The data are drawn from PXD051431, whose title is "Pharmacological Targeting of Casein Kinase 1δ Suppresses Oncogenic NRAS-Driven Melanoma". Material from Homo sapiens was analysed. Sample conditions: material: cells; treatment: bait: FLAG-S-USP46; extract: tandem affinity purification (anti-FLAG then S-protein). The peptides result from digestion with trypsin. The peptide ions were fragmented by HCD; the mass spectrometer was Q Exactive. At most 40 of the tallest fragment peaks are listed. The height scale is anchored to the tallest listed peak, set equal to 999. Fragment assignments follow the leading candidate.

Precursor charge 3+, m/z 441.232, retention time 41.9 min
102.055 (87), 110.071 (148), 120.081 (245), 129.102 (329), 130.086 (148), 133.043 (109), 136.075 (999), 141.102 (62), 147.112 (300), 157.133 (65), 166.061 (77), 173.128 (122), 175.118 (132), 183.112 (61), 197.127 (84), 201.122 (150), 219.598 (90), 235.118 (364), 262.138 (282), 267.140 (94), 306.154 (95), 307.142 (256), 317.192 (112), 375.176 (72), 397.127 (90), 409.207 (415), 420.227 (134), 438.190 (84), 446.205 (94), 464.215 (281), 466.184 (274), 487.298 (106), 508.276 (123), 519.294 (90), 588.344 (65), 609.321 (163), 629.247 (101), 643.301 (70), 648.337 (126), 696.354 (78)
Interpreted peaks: [(147.112, "y1"), (307.142, "y2"), (420.227, "y3"), (519.294, "y4"), (648.337, "y5"), (464.215, "b4"), (508.276, "b9²⁺"), (129.102, "y1-H2O"), (130.086, "y1-NH3"), (446.205, "b4-H2O"), (102.055, "imm(E)"), (133.043, "imm(C(cam))")]
Matches:
#1 KM[+15.9949]STPIEVLC[+57.0215]K (prob. 0.99)
PTMs: oxidation on M2 and carbamidomethylation on C10
Elemental formula: C56H100N14O18S2
Calculated monoisotopic mass: 1320.6781 Da
Matched intensity: 31%
Backbone bonds with an ion: 6 of 10
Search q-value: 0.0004
Neutral mass: 1320.674 Da
Residues the ladder does not order: K1-T4, P5-I6